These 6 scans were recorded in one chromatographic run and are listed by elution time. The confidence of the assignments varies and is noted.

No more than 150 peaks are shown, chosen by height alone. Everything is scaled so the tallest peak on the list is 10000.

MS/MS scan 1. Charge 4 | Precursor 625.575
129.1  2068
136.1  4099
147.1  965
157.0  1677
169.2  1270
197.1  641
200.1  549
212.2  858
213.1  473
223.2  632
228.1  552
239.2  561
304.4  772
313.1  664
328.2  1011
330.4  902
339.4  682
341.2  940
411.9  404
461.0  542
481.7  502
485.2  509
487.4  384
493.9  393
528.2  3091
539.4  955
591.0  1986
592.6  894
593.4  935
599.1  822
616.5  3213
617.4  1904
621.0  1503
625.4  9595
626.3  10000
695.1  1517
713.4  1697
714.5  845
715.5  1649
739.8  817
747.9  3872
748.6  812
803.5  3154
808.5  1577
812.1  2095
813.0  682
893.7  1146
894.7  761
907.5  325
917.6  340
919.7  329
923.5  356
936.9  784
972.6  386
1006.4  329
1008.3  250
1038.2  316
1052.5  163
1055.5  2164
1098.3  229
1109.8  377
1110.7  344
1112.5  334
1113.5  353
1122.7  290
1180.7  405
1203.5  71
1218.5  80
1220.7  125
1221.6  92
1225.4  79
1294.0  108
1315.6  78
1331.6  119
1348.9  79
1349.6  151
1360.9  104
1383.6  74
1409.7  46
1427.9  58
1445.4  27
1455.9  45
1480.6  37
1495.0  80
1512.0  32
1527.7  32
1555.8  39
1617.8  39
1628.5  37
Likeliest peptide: KAQPNSSYQSNIAHLNNENLKK selected as M+1 (prob. 0.98)
Annotated peaks: y1 147.1, y8 972.6, y10 1180.7, y10++ 591.0, y13++ 747.9, y14++ 812.1, y15++ 893.7, y16++ 936.9, b2 200.1, b3 328.2, b5 539.4, b7 713.4, b13++ 695.1, b20++ 1112.5, y1-H2O 129.1, parent-H2O++++ 621.0, immonium Y 136.1, b7 M+1 714.5

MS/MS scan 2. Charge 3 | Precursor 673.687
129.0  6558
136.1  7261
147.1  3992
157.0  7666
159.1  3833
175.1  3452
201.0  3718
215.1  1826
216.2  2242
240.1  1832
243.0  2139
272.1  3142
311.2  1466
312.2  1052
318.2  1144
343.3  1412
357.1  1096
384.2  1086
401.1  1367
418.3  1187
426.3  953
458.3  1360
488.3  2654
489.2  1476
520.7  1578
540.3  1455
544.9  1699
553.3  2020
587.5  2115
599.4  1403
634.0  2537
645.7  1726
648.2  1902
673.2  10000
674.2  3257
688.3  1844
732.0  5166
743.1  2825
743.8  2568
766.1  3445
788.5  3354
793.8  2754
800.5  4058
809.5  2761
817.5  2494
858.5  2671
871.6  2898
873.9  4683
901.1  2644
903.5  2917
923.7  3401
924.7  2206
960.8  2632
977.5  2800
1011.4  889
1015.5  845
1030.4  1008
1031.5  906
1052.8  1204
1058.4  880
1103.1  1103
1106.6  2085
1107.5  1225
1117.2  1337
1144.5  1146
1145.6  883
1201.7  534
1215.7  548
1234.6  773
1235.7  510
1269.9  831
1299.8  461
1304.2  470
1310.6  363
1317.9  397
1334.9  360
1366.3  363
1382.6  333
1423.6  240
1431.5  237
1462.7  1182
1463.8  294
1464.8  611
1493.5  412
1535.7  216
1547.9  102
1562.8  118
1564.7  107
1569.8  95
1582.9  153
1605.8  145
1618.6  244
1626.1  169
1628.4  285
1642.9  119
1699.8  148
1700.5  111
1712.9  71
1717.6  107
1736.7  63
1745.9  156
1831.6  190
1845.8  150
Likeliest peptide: VTQNLPMKEGCTEVSLLR selected as M+1 (prob. 0.99)
Annotated peaks: y1 175.1, y3 401.1, y4 488.3, y5 587.5, y7 817.5, y9 977.5, y10 1106.6, y11 1234.6, y13 1462.7, y13++ 732.0, y14++ 788.5, b2 201.0, b11 1201.7, b13 1431.5, b14++ 766.1, b15++ 809.5, y1-H2O 157.0, y3-NH3 384.2, y10-H2O++ 544.9, b3-H2O 311.2, b4-NH3 426.3, b15-H2O++ or y7-NH3 800.5, y10 M+1 1107.5, y11 M+1 1235.7, y13 M+1 1463.8

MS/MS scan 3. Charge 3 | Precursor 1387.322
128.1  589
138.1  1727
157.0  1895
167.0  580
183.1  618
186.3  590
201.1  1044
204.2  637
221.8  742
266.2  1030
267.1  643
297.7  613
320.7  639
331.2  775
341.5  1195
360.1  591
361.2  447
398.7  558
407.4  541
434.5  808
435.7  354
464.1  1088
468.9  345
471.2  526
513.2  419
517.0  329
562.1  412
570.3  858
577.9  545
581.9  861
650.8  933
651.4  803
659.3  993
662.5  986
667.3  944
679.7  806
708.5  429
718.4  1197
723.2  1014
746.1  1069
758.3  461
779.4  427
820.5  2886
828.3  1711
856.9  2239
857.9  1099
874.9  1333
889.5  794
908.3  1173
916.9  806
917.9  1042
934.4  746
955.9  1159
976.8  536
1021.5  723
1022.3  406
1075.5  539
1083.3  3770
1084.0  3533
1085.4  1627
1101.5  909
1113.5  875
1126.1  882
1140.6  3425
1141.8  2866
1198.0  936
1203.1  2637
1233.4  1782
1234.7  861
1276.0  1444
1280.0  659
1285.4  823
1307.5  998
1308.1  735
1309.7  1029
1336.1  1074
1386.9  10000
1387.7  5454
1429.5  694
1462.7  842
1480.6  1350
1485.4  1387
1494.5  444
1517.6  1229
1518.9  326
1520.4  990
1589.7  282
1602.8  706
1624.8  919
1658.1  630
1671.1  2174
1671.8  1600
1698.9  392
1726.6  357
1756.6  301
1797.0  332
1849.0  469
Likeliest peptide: HQVVQDLPPANTFVGTGDTTSTGSEQYSDYSYRTNPPK selected as M+2 (prob. 0.35); none of these (prob. 0.65)
Annotated peaks: y3 341.5, y12++ 746.1, y27++ 1480.6, y32++ 1726.6, b2 266.2, b3++ 183.1, b4 464.1, b7 820.5, b10 1085.4, b12++ 650.8, b29++ 1517.6, y11-H2O 1309.7, b30-H2O++ 1589.7, a8 889.5, a18 1849.0

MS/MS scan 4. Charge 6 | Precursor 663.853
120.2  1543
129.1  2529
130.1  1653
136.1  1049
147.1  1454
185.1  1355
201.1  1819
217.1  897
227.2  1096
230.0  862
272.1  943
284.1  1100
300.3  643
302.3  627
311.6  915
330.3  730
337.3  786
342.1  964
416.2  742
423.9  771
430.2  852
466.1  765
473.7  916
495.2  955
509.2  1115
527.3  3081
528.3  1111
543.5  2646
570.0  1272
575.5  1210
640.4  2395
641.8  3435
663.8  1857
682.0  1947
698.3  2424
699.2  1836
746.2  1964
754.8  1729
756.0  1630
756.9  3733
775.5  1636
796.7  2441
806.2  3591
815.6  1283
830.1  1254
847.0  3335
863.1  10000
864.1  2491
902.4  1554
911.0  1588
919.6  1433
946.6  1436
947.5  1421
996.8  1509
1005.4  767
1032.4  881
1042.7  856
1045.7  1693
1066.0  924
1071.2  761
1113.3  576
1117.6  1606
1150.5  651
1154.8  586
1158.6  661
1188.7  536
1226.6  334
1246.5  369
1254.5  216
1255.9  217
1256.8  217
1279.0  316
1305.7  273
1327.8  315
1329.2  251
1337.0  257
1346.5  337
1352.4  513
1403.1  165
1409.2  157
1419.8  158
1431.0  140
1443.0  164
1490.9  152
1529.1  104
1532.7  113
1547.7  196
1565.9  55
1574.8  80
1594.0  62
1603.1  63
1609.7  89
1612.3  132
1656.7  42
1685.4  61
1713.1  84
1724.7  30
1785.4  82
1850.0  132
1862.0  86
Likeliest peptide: RGPESLPVGHHDIITDIATFQTTQGFIVTASRDGIVK selected as M+1 (prob. 0.85); none of these (prob. 0.15)
Annotated peaks: y1 147.1, y4 416.2, y9 946.6, y9++ 473.7, y10 1045.7, y11 1158.6, y12 1305.7, y13++ 682.0, y16++ 847.0, b5 527.3, b6 640.4, b12++ 641.8, b13++ 698.3, b14++ 754.8, b16++ 863.1, b17++ 919.6, b23+++ 830.1, b25++ 1337.0, b5-H2O 509.2, b11-NH3 1150.5, b19-H2O++ 996.8, b25-H2O++ 1327.8, a1 or y1-H2O 129.1, y15++ or b15-H2O++ 796.7, immonium F 120.2, b5 M+1 528.3

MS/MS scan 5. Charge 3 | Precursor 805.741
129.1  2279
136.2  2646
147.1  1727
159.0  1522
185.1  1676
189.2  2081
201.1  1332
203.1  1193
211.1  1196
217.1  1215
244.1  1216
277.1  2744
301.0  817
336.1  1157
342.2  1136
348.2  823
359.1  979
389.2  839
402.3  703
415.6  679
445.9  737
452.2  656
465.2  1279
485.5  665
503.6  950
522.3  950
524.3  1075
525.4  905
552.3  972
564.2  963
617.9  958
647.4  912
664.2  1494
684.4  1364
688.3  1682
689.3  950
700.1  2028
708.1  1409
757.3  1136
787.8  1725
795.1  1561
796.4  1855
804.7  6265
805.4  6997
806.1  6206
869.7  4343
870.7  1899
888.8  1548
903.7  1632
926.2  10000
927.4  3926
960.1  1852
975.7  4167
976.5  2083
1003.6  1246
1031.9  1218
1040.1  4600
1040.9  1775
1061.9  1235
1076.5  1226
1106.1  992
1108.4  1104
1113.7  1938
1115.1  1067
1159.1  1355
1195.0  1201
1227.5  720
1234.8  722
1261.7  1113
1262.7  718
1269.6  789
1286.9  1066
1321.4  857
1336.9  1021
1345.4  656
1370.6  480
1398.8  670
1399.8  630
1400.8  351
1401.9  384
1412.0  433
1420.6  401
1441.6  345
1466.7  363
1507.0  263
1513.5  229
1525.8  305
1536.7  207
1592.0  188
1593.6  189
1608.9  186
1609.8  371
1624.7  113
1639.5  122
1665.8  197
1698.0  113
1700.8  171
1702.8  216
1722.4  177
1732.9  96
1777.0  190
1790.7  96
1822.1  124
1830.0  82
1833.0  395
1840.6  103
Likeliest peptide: GMFEVLEPLHAMMERGPQTLK selected as M+1 (prob. 0.99)
Annotated peaks: y1 147.1, y11 1261.7, y12 1398.8, y12++ 700.1, y14 1608.9, y15++ 869.7, y16++ 926.2, y16+++ 617.9, y17++ 975.7, y18++ 1040.1, y19++ 1113.7, b2 189.2, b3 336.1, b4 465.2, b5 564.2, b8++ 452.2, y1-H2O 129.1, y16-H2O 1833.0, y11 M+1 1262.7, y12 M+1 1399.8

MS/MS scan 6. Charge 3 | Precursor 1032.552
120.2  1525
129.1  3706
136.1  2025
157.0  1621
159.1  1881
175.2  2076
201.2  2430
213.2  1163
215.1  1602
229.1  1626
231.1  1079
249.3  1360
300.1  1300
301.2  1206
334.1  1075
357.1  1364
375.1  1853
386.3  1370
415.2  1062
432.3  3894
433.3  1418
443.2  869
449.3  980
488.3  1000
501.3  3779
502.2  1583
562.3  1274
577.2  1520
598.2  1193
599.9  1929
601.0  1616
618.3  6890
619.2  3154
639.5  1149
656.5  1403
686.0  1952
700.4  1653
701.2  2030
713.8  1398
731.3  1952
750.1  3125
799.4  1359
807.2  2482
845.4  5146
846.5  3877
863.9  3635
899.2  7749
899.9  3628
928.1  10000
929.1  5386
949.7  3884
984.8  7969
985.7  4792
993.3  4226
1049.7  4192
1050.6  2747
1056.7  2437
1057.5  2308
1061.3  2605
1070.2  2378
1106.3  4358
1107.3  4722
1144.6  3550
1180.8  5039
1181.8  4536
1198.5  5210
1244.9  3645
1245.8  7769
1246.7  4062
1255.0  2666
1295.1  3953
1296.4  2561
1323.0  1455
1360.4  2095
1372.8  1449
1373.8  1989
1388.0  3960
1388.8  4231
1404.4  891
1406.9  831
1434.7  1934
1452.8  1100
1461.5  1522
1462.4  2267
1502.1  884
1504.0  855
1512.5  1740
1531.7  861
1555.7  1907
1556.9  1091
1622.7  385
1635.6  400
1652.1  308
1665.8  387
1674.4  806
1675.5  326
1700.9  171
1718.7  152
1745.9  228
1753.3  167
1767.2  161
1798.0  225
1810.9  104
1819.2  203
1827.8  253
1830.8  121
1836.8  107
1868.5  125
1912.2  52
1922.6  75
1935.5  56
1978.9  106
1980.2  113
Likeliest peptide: MGVEAVIALLEATPETPACVVSLRGNQAVR selected as M+1 (prob. 0.85); none of these (prob. 0.15)
Annotated peaks: y1 175.2, y13 1372.8, y17++ 899.2, y18++ 949.7, y19++ 984.8, y20++ 1049.7, y21++ 1106.3, y23+++ 799.4, y27++ 1404.4, b5 488.3, b7 700.4, y1-H2O 157.0, y17+++ or y11++ 599.9, y23++ or y11 1198.5, b25-H2O++ or y24-H2O++ 1245.8, y24++ or b25++ 1255.0

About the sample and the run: The sample originates from Mus musculus. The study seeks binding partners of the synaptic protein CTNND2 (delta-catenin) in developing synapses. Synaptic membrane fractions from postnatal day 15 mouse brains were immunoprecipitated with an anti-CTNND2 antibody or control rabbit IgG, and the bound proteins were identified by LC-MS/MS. Sample details: strain: Swiss; material: brain synaptic membrane fraction; time: postnatal day 15. The protease used was trypsin. The peptide ions were fragmented by HCD; the mass spectrometer was Orbitrap Fusion. Fragment masses are of low resolution, good to about 0.5 m/z.